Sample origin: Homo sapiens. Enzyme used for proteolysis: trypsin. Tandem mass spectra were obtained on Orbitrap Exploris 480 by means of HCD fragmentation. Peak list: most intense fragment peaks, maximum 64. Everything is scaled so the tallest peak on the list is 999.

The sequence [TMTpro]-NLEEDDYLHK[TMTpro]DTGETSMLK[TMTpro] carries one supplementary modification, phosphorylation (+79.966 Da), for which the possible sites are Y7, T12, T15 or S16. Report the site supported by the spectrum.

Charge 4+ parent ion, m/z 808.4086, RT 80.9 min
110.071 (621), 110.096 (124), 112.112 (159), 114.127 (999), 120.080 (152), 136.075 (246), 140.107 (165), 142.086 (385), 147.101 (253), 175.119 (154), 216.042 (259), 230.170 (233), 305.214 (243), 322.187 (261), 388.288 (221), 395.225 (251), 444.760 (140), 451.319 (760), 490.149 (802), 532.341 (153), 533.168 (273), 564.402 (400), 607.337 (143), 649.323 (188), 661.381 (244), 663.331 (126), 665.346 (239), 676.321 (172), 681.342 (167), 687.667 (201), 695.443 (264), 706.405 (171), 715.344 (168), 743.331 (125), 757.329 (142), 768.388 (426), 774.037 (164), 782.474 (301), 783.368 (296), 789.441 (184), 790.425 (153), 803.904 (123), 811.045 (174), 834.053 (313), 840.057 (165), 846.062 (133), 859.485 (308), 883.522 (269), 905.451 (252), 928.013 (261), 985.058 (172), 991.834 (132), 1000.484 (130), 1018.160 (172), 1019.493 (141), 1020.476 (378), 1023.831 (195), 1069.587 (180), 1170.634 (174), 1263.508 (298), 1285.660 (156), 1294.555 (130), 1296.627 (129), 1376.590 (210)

The site is Y7: [TMTpro]-NLEEDDY[Phospho]LHK[TMTpro]DTGETSMLK[TMTpro]. Looking at y10++ at 859.485, y11++ at 928.013 and b7 at 1263.508, the match is with Y7, not with T12. Supporting ion data: b14+++ at 783.368, y10++ at 859.485 and b7 at 1263.508. Fit: Y7, not T15. The evidence from y4 at 782.474, y10++ at 859.485 and b7 at 1263.508 fits Y7 and not S16.

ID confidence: very high
Annotated peaks: [(451.319, "y1"), (110.071, "immonium H"), (564.402, "y2"), (1020.476, "b6"), (859.485, "y10++"), (782.474, "y4"), (1263.508, "b7"), (783.368, "b14+++"), (883.522, "y5"), (695.443, "y3"), (928.013, "y11++"), (216.042, "immonium Y(ph)"), (905.451, "b5"), (136.075, "immonium Y"), (661.381, "b3"), (305.214, "cleaved tag"), (1376.590, "b8"), (687.667, "b11+++"), (649.323, "b10+++"), (1069.587, "y7"), (1170.634, "y8"), (706.405, "internal-K[TMTpro]DTG"), (1285.660, "y9"), (790.425, "b4"), (532.341, "b2"), (757.329, "b9++"), (846.062, "b16+++"), (803.904, "precursor-H2O++++")]